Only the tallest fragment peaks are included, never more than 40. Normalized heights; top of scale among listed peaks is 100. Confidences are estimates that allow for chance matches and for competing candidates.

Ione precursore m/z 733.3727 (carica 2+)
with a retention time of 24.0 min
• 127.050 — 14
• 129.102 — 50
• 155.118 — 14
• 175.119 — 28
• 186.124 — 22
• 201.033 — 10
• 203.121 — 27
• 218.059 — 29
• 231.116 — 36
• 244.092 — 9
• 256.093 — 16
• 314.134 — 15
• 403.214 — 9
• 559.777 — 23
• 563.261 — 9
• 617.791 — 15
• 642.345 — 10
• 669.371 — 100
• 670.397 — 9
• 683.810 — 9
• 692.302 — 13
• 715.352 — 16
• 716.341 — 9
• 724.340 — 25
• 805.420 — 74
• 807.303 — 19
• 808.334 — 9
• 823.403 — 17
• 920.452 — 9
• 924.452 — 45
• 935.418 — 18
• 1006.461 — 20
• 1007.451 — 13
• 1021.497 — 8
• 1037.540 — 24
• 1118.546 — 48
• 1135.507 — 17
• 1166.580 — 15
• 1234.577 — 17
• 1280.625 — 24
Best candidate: GKNELTVNYNSAR (near certain)
PTMs: none
Molecular formula: C61H100N20O22
Calculated monoisotopic mass: 1464.7321 Da
Precursor error: -0.9 ppm
Intensity explained: 22%
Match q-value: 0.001
Measured neutral mass: 1464.731 Da
Order taken from the database: G1-K2, N8-A12
Fragment matches:
924.452	y8+
175.119	y1+
724.340	y6+
1280.625	y11+
1037.540	y9+
186.124	b2+
823.403	y7+
1166.580	y10+

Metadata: The protein sample was treated with trypsin for digestion. The spectra come from Orbitrap Exploris 480, and fragmentation was by HCD.